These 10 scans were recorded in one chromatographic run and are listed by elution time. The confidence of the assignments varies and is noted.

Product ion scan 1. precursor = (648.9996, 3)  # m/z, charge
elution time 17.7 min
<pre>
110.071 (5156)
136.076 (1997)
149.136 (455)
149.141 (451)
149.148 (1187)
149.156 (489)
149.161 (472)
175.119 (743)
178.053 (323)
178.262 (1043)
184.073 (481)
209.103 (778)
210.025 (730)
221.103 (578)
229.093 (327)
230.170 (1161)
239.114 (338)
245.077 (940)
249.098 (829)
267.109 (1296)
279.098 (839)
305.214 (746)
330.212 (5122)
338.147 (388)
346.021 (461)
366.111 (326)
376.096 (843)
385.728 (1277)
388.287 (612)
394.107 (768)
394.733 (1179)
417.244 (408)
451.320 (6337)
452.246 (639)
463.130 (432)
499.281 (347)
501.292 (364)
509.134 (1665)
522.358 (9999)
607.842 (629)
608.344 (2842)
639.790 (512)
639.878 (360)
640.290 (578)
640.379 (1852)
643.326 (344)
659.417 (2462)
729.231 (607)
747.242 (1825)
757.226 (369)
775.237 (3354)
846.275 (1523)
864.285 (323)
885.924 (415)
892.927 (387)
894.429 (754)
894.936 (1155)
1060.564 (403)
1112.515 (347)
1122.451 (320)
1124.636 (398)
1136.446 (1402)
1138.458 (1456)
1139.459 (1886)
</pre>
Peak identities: none
Top candidate: no confident match

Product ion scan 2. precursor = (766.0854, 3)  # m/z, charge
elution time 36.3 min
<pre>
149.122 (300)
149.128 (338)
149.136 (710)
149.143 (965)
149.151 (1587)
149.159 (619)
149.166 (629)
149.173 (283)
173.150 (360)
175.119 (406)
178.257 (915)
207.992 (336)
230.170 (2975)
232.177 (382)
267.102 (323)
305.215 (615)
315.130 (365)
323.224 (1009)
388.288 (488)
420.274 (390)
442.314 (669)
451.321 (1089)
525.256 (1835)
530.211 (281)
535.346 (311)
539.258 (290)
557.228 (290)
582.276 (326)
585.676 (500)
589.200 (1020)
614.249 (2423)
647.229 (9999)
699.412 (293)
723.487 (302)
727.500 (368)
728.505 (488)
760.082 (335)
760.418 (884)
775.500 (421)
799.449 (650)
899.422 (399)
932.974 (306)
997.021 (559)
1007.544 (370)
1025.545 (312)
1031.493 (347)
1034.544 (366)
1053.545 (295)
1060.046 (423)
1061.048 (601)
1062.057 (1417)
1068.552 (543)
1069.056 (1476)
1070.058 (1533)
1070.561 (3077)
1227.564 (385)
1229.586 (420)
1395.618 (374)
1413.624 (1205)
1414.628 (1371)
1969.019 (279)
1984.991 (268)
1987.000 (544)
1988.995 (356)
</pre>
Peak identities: 451.321 y1 +K[+304.2071], 442.314 y2++ +K[+304.2071], 535.346 y4++ +AD, 699.412 y7++ +QAE, 799.449 y9++ +AE, 315.130 b3 +ENA, 899.422 b8, 1227.564 b11 +QAE, 1413.624 b13 +AD, 1395.618 b13-H2O, 760.082 precursor-H2O+++, 305.215 whole tag, 760.418 precursor-H2O+++ 13C, 1414.628 b13 13C
Top candidate: ENAIDRAEQAEADK[+304.2071]K[+304.2071] (speculative); alternatively ENALDRAEQAEADK[+304.2071]K[+304.2071] (speculative)
Leucine and isoleucine cannot be told apart here.

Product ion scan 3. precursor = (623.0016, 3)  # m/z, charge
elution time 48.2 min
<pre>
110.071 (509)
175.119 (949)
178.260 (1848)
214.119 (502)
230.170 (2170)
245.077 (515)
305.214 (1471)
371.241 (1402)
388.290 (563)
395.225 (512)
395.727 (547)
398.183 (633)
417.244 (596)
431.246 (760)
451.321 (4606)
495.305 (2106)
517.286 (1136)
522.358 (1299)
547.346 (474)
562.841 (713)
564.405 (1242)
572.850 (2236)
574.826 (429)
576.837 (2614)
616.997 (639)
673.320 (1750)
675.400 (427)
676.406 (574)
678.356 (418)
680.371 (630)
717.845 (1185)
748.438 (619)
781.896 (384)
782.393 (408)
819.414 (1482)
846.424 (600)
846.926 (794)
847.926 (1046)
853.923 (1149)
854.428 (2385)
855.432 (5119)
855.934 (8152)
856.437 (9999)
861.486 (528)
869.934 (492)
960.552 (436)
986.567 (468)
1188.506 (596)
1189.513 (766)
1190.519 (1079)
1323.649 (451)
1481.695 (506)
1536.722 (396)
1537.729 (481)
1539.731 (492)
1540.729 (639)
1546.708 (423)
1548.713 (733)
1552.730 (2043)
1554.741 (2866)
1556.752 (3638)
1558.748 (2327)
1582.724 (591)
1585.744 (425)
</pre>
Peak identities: 451.321 y1 +K[+304.2071], 522.358 y2 +A, 680.371 b4, 616.997 precursor-H2O+++, 305.214 whole tag
Top candidate: [+304.2071]-GFGNIATNEDAK[+304.2071] + a sodium ion in place of a proton (+21.982 Da) (site open) (tentative)

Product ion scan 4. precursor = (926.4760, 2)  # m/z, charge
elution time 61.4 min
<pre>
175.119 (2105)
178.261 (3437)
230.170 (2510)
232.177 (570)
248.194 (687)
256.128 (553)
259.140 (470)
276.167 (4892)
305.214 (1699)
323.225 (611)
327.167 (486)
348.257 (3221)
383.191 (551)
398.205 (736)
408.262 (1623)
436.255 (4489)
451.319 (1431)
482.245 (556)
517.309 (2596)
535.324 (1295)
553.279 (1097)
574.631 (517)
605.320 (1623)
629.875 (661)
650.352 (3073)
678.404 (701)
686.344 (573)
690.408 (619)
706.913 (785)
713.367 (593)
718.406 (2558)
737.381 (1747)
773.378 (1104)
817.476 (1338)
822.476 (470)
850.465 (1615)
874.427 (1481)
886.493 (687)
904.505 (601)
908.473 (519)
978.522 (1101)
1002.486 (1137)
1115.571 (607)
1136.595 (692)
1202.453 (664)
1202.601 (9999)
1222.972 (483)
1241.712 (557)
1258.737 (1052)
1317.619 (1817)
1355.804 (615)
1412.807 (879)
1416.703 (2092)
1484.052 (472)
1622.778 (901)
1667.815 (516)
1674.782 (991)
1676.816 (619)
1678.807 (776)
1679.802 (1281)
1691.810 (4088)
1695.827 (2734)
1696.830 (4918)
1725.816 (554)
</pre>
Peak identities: 175.119 y1 +R, 276.167 y2 +T, 686.344 y6, 773.378 y7 +S, 874.427 y8 +T, 1002.486 y9 +Q, 1115.571 y10 +L, 1202.601 y11 +S, 1317.619 y12 +D, 1416.703 y13 +V, 436.255 b1 +[+304.2071]-M, 535.324 b2 +V, 650.352 b3 +D, 737.381 b4 +S, 850.465 b5 +L, 978.522 b6 +Q, 259.140 y2-NH3, 517.309 b2-H2O, 408.262 a1, 822.476 a5, 305.214 whole tag
Top candidate: [+304.2071]-MVDSLQTSLD[-18.0106]AETR (tentative); alternatively [+304.2071]-MVDSLQTSLDAE[-18.0106]TR (speculative)
These differ only in where the modification sits.

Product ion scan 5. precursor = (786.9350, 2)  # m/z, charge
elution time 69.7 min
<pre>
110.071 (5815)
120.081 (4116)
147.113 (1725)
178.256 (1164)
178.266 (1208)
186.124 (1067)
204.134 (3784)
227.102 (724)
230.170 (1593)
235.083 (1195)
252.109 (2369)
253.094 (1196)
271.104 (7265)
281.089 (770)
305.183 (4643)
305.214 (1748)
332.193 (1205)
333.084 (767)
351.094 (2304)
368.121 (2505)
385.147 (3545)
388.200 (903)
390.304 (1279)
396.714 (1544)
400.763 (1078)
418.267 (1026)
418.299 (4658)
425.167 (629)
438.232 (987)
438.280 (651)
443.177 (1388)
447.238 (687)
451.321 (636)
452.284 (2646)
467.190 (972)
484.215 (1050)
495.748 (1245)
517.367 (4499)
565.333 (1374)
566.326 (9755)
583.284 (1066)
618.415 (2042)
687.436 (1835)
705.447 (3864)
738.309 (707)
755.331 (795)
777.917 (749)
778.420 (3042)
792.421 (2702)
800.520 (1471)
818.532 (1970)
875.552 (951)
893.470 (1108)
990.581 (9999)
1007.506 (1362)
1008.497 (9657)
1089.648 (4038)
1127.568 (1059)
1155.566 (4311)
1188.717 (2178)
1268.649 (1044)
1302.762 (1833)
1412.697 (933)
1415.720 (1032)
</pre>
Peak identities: 271.104 y2 +HD, 385.147 y3 +N, 484.215 y4 +V, 583.284 y5 +V, 755.331 y7 +GD, 1155.566 y11, 418.299 b1 +[+304.2071]-L, 517.367 b2 +V, 618.415 b3 +T, 705.447 b4 +S, 818.532 b5 +I, 875.552 b6 +G, 990.581 b7 +D, 1089.648 b8 +V, 1188.717 b9 +V, 1302.762 b10 +N, 253.094 y2-H2O, 368.121 y3-NH3, 467.190 y4-NH3, 738.309 y7-NH3, 687.436 b4-H2O, 800.520 b5-H2O, 390.304 a1, 778.420 precursor-NH3++, 252.109 int(NH), 110.071 imm. H, 305.214 whole tag
Top candidate: [+304.2071]-LVTSIGDVVNHD (firm)
Calculated mass: 1571.8480 Da
Error: +4.7 ppm
Protein: Glycogen phosphorylase, brain form (Pygb, Q8CI94)

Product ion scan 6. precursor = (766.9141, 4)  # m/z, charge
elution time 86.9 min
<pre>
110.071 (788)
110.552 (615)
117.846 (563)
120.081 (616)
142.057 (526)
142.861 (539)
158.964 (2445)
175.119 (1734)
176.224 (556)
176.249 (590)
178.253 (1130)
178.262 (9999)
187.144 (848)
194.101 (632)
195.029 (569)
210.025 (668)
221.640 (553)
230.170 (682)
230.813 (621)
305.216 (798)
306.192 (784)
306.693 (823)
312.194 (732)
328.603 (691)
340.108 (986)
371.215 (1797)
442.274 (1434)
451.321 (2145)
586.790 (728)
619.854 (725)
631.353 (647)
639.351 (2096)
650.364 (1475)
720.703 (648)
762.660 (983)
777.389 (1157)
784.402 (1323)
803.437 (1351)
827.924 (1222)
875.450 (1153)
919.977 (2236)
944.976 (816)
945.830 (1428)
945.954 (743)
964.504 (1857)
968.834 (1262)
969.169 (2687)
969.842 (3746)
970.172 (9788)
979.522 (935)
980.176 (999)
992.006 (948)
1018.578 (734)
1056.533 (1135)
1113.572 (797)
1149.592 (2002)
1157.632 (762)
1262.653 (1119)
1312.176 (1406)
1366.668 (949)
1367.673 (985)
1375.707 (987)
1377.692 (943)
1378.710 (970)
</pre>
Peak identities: 175.119 y1 +R, 650.364 y5, 1149.592 y9, 992.006 y13++, 1056.533 y14++ +E, 1262.653 y18++, 1312.176 y19++ +V, 442.274 b1 +[+304.2071]-H, 221.640 b1++, 306.693 b3++ +VA, 371.215 b4++ +E, 639.351 b11+++, 762.660 precursor-NH3++++, 110.071 imm. H, 120.081 imm. F, 305.216 whole tag
Top candidate: [+304.2071]-HVAEVLEYTK[+304.2071]DEQLESLFQR, carrying a sodium ion in place of a proton (+21.982 Da) at an undetermined site (tentative)

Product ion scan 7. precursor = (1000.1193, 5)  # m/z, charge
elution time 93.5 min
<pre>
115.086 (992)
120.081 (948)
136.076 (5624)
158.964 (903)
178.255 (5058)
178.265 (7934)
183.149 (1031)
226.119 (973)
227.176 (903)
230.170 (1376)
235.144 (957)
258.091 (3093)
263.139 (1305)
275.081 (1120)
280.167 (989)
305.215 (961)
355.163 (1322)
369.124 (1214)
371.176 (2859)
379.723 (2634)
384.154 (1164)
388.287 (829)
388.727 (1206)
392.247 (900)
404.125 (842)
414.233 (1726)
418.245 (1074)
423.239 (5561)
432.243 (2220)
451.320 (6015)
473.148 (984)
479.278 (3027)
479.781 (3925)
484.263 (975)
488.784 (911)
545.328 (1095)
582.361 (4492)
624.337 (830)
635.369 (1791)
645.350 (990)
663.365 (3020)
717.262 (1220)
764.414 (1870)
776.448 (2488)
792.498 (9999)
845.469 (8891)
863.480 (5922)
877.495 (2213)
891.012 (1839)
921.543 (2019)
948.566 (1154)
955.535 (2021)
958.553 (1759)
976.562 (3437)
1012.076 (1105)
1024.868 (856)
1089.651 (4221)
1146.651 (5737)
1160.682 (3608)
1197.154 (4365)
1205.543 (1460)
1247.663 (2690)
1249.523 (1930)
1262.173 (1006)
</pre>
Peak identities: 451.320 y1 +K[+304.2071], 582.361 y2 +M, 792.498 y4 +PI, 921.543 y5 +E, 1146.651 y7 +PQ, 891.012 y10++ +SK[+304.2071]D, 955.535 y11++ +E, 1012.076 y12++ +I, 1197.154 y15++ +PC[+57.0215]I, 392.247 b1 +[+304.2071]-S, 479.278 b2 +S, 663.365 b4 +PS, 776.448 b5 +L, 863.480 b6 +S, 976.562 b7 +I, 1089.651 b8 +L, 1160.682 b9 +A, 645.350 b4-H2O, 845.469 b6-H2O, 958.553 b7-H2O, 635.369 a4, 948.566 a7, 226.119 int(PQ), 227.176 int(IL), 235.144 int(YV-CO), 258.091 int(PC[+57.0215]), 263.139 int(YV), 275.081 int(C[+57.0215]N), 355.163 int(PQE), 371.176 int(PC[+57.0215]I), 384.154 int(GYY), 404.125 int(C[+57.0215]NE), 484.263 int(PC[+57.0215]II), 764.414 int(ESK[+304.2071]D), 136.076 imm. Y, 305.215 whole tag
Top candidate: [+304.2071]-SSPSLSILAGGQC[+57.0215]NESVGYYVEPC[+57.0215]IIESK[+304.2071]DPQEPIMK[+304.2071] at M+1 (fair); alternatively [+304.2071]-SSPSLSILAGGQC[+57.0215]N[+0.9840]ESVGYYVEPC[+57.0215]IIESK[+304.2071]DPQEPIMK[+304.2071] (speculative)
Deamidation and a 13C precursor both add about 1 Da.
Protein: Delta-1-pyrroline-5-carboxylate dehydrogenase, mitochondrial (Aldh4a1, Q8CHT0)

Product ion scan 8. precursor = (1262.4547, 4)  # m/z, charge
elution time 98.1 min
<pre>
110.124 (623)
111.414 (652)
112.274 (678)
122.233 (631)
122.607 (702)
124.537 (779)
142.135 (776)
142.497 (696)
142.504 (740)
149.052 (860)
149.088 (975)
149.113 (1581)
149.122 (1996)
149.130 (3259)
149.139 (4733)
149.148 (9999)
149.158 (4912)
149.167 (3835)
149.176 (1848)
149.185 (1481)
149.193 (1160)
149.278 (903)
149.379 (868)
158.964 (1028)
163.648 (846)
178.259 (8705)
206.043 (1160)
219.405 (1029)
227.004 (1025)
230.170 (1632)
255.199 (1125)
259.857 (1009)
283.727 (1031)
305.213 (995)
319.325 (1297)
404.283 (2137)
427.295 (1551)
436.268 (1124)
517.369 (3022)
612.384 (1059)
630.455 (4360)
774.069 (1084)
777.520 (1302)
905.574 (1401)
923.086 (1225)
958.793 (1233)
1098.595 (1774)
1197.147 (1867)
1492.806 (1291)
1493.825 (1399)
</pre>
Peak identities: 1098.595 y15++, 404.283 b1 +[+304.2071]-V, 517.369 b2 +L, 630.455 b3 +I, 777.520 b4 +F, 905.574 b5 +Q, 1492.806 b10, 305.213 whole tag
Top candidate: [+304.2071]-VLIFQEESEIPASVFVK[+304.2071]EPVPSAAEGK[+304.2071]EELADENK[+304.2071] at M+1 (tentative)

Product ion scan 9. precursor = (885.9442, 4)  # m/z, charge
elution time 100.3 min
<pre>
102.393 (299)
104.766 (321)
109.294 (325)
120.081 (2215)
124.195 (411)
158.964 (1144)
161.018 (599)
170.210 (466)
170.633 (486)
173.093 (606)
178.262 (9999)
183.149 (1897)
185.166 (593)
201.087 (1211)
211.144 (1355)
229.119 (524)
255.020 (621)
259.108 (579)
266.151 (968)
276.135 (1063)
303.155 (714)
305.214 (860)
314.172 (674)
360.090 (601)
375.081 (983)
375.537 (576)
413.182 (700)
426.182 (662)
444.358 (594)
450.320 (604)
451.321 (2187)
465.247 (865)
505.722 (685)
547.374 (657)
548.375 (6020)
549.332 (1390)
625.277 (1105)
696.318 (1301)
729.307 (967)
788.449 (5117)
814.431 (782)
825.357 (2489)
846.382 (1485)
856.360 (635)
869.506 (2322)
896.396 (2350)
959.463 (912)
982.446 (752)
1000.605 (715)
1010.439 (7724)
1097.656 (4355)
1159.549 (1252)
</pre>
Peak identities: 451.321 y1 +K[+304.2071], 548.375 y2 +P, 788.449 y4 +E[-18.0106]E, 1000.605 y6 +LV, 1097.656 y7 +P, 549.332 y7++, 465.247 b1 +[+304.2071]-C[+57.0215], 625.277 b2 +C[+57.0215], 696.318 b3 +A, 825.357 b4 +E, 896.396 b5 +A, 1010.439 b6 +N, 869.506 y5-H2O, 982.446 a6, 173.093 int(AE-CO), 183.149 int(PL-CO), 201.087 int(AE), 211.144 int(PL), 266.151 int(PPA), 276.135 int(FQ), 314.172 int(LAE), 426.182 int(PPAC[+57.0215]), 120.081 imm. F, 305.214 whole tag
Top candidate: [+304.2071]-C[+57.0215]C[+57.0215]AEANPPAC[+57.0215]YGTVLAEFQPLVE[-18.0106]EPK[+304.2071] (speculative); alternatively [+304.2071]-C[+57.0215]C[+57.0215]AEANPPAC[+57.0215]YGTVLAEFQPLVEE[-18.0106]PK[+304.2071] (speculative)
These differ only in where the modification sits.

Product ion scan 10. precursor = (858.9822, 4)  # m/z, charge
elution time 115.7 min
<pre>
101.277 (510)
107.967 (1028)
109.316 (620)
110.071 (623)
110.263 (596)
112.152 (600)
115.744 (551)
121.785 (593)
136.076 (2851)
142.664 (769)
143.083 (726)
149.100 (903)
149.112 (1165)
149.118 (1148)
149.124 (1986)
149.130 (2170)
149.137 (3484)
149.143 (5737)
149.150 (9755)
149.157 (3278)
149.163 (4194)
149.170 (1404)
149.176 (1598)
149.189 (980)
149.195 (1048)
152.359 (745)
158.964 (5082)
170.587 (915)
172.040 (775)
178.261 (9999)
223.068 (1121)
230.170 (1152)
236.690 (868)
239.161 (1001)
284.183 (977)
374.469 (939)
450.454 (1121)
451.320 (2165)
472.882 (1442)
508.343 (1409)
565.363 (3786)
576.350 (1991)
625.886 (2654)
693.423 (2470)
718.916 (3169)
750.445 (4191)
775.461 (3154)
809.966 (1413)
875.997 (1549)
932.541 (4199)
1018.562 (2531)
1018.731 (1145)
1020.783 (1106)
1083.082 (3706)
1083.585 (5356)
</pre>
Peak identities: 451.320 y1 +K[+304.2071], 508.343 y2 +G, 565.363 y3 +G, 693.423 y5 +GA, 750.445 y6 +G, 576.350 b5++, 625.886 b6++ +V, 718.916 b8++ +AD, 775.461 b9++ +L, 875.997 b11++ +SN, 932.541 b12++ +L, 1018.562 b14++ +GD, 1083.082 b15++ +E, 809.966 b10-H2O++, 136.076 imm. Y, 1083.585 b15++ 13C
Top candidate: [+304.2071]-EGDK[+304.2071]IVADLSNLGDEYVAALGGAGGK[+304.2071] at M+1 (firm)
Calculated mass: 3430.8765 Da
Protein: Mitochondrial ribosome-associated GTPase 2 (Mtg2, A2AFK4)

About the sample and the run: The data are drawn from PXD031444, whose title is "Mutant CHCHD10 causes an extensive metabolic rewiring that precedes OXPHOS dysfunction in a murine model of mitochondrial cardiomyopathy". Species: Mus musculus. Experimental condition: material: heart. For digestion, trypsin was used. Data were collected with HCD fragmentation on Orbitrap Fusion Lumos.